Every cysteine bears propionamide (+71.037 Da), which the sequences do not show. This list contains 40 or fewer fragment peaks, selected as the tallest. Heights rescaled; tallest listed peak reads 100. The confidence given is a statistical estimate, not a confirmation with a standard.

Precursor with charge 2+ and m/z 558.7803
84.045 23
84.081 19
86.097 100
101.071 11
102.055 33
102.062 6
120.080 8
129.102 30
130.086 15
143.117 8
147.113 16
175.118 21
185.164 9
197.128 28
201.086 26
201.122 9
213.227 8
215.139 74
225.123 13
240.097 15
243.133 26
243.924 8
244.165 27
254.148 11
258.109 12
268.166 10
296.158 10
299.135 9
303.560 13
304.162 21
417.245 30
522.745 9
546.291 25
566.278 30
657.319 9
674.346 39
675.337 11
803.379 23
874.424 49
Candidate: ELAEQELER - 99%
Mass error: +0.2 ppm; Explained intensity: 66%; Bonds covered: 7 of 8; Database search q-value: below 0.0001; Taxon: Bos taurus; Precursor neutral mass: 1115.546 Da; Order not fixed by the main ion series: E1-L2
Matched peaks:
| m/z | ion |
|---|---|
| 175.118 | y1 |
| 304.162 | y2 |
| 417.245 | y3 |
| 546.291 | y4 |
| 674.346 | y5 |
| 803.379 | y6 |
| 874.424 | y7 |
| 243.133 | b2 |
| 657.319 | y5-NH3 |
| 225.123 | b2-H2O |
| 296.158 | b3-H2O |
| 102.055 | a1 |
| 215.139 | a2 |
| 201.086 | int AE |
| 240.097 | int EQ-H2O |
| 258.109 | int EQ |
| 84.045 | Imm-E-H2O |
| 86.097 | Imm-L/I |
| 101.071 | Imm-Q |

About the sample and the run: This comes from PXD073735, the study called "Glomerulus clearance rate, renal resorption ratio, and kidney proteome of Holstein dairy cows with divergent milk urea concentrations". Species of origin: Bos taurus. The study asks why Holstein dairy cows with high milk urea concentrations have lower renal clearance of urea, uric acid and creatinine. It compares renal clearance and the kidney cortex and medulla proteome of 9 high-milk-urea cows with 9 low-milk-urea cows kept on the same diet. Conditions of this sample: strain: German Holstein; material: kidney cortex and medulla; medium: total mixed ration, 15% crude protein. Cleavage enzyme: trypsin. Measurements were performed with Q Exactive HF as the instrument.